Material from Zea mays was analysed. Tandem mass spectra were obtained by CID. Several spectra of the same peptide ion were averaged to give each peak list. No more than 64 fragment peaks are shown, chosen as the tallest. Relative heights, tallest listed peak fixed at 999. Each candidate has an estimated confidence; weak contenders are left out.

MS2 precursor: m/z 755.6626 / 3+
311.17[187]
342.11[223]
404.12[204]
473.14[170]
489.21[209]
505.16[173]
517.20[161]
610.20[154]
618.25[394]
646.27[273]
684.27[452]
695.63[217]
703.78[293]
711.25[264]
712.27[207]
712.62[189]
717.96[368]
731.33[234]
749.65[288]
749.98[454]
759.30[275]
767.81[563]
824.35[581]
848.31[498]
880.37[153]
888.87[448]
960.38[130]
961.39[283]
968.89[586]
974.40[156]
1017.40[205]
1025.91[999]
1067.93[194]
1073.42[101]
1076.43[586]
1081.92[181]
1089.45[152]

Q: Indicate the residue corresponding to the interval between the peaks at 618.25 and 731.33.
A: The peaks are 113.08 apart, matching leucine or isoleucine (L/I) with residue mass 113.08.

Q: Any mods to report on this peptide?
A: Yep: carbamidomethylation on C4 and carbamidomethylation on C17.

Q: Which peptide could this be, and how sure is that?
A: ITNC(cam)EIQDTTQIHTHMC(cam)Y, probability 0.99

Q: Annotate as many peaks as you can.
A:
311.17 b3-H2O+
342.11 y2+
404.12 int. NC(cam)E
473.14 y3+
489.21 b4+
505.16 int. TNC(cam)E
517.20 int. NC(cam)EI
610.20 y4+
618.25 b5+
646.27 y10++
684.27 y16+++
703.78 y11++
711.25 y5+
717.96 y17+++
731.33 b6+
749.65 p-H2O+++
749.98 p-NH3+++
759.30 y12-NH3++
767.81 y12++
824.35 y13++
848.31 y6+
880.37 y14-NH3++
888.87 y14++
960.38 y15-NH3++
961.39 y7+
968.89 y15++
1017.40 y16-NH3++
1025.91 y16++
1067.93 y17-NH3++
1076.43 y17++
1089.45 y8+